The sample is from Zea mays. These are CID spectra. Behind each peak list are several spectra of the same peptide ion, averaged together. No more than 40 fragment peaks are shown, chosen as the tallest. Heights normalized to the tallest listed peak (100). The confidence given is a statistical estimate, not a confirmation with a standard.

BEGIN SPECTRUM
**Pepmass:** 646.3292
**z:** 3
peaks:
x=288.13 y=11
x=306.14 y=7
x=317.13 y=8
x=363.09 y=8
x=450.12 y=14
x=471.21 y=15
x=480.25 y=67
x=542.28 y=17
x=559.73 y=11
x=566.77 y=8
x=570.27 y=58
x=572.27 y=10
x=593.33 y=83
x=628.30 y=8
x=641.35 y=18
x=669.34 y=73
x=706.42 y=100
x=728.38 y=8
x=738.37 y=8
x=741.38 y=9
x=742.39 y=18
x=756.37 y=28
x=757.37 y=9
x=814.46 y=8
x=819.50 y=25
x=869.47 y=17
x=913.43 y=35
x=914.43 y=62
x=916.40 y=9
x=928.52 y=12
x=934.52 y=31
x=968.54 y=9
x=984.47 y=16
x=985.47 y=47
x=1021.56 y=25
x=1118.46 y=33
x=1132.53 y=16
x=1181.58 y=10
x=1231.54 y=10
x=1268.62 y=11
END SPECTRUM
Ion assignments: y4 at 480.25 | y5 +I at 593.33 | y6 +L at 706.42 | y7 +I at 819.50 | y8 +D at 934.52 | y9 +S at 1021.56 | y10 +C(cam) at 1181.58 | y11 +S at 1268.62 | b2 +RC(cam) at 317.13 | b4 +PG at 471.21 | b5 +V at 570.27 | b6 +V at 669.34 | b7 +S at 756.37 | b8 +C(cam) at 916.40 | b10 +SD at 1118.46 | b10++ at 559.73 | b11 +I at 1231.54 | b7-H2O at 738.37 | a5 at 542.28 | a6 at 641.35 | a7 at 728.38 | int. YAA at 306.14 | int. C(cam)SD at 363.09 | int. SC(cam)SD at 450.12 | b7 13C at 757.37
Peptide call: RC(cam)PGVVSC(cam)SDILIYAAR [99%]
Formula: C82H137N25O25S2 | Calculated monoisotopic mass: 1935.9659 Da | Bond coverage: 11 of 16